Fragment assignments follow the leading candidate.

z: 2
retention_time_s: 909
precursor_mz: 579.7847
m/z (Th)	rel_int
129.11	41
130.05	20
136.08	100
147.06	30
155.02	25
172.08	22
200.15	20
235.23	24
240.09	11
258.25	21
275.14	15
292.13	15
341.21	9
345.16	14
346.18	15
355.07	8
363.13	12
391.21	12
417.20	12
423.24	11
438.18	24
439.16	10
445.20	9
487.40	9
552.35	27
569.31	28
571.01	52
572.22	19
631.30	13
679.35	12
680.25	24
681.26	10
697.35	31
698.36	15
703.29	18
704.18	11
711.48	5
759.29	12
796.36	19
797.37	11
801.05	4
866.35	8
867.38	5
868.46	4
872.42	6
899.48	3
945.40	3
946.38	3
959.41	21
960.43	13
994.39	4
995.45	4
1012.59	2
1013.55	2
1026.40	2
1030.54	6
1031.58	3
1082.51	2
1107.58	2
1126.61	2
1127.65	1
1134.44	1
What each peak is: y1-H2O at 129.11, imm Y at 136.08, y1 at 147.06, a2 at 172.08, b2 at 200.15, y2 at 275.14, b3-H2O at 345.16, b3-NH3 at 346.18, b3 at 363.13, y3 at 438.18, b4-NH3 at 445.20, y4 at 569.31, p-H2O^2 at 571.01, y5-NH3 at 680.25, y5-NH3 M+1 at 681.26, y5 at 697.35, y5 M+1 at 698.36, b6-H2O at 703.29, y6 at 796.36, y6 M+1 at 797.37, b7-H2O at 866.35, y7 at 959.41, y7 M+1 at 960.43, b8-H2O at 994.39, y8-NH3 at 1013.55, y8 at 1030.54, y8 M+1 at 1031.58
Proposed sequence: QAYVQMYQK (firm, 99%)
Elemental formula: C52H79N13O15S | Calculated mass: 1157.5539 Da | Bonds covered: 8 of 8 | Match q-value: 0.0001 | Measured neutral mass: 1157.555 Da

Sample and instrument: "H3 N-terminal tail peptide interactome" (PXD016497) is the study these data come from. The sample analysed here came from Xenopus laevis. Sample details: material: egg extract; extract: biotinylated H3.3 N-terminal tail peptide pull-down, streptavidin beads. Proteins were subjected to digestion with trypsin. Acquired on Orbitrap Fusion with HCD. MS2 resolution: low (0.5 m/z tolerance).